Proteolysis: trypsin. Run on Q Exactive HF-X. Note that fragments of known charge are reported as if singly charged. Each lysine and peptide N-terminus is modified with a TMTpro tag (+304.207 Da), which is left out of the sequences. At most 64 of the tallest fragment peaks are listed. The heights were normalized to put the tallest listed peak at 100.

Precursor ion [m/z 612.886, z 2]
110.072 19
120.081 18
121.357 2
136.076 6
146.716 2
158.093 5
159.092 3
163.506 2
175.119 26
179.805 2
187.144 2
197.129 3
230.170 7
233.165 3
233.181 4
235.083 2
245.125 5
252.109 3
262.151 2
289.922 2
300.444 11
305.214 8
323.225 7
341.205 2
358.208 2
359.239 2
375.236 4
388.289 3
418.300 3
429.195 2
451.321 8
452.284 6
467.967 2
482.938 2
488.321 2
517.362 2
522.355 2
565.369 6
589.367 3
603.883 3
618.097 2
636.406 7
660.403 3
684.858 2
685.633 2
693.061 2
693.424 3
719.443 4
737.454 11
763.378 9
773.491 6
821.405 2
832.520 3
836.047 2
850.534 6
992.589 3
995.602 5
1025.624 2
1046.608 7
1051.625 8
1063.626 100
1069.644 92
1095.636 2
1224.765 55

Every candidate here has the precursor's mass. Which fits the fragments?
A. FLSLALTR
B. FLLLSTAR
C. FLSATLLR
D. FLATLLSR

Answer: D
Count the b and y ions that match: 5 for A, 5 for B, 5 for C and 12 for D.

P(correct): 0.99
Identified fragments: 120.081 (imm(F)) | 158.093 (y1-NH3) | 175.119 (y1) | 245.125 (y2-NH3) | 262.151 (y2) | 305.214 (intact tag) | 358.208 (y3-NH3) | 375.236 (y3) | 452.284 (b1) | 488.321 (y4) | 565.369 (b2) | 589.367 (y5) | 603.883 (precursor-H2O++) | 636.406 (b3) | 660.403 (y6) | 719.443 (b4-H2O) | 737.454 (b4) | 773.491 (y7) | 832.520 (b5-H2O) | 850.534 (b5) | 1224.765 (precursor)